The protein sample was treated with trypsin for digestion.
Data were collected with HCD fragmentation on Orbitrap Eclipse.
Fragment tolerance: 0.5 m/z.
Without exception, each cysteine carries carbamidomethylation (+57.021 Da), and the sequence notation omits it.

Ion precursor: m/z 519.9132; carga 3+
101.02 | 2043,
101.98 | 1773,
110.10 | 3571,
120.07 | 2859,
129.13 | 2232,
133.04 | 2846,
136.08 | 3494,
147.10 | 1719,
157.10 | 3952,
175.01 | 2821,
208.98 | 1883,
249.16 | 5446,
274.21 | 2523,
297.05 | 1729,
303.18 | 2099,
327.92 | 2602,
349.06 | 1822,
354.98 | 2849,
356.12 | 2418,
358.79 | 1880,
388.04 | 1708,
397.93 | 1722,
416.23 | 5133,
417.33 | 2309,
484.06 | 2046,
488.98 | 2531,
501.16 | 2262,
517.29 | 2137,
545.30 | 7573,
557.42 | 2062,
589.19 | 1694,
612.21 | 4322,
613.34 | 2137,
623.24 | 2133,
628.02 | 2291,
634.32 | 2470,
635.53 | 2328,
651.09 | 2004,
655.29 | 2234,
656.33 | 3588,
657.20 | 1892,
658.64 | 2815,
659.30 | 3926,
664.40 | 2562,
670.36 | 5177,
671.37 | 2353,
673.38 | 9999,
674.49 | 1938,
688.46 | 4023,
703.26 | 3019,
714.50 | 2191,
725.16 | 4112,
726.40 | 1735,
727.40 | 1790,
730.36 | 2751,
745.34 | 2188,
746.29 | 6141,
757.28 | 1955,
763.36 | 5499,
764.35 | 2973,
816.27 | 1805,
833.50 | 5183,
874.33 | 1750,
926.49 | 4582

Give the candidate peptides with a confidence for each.
SMHQQLCQELQR, high, 99%

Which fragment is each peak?
673.38 -> y5; 545.30 -> y4; 833.50 -> y6; 670.36 -> y10++; 416.23 -> y3; 612.21 -> b5; 157.10 -> y1-H2O; 656.33 -> y5-NH3; 110.10 -> imm(H); 175.01 -> y1; 655.29 -> y5-H2O; 613.34 -> b5 isotope; 303.18 -> y2; 674.49 -> y5 isotope; 657.20 -> y5-NH3 isotope

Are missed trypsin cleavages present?
Missed cleavages: none.

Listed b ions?
b5.

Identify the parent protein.
Protein MMS22-like (MMS22L, Q6ZRQ5), residues 681 to 692.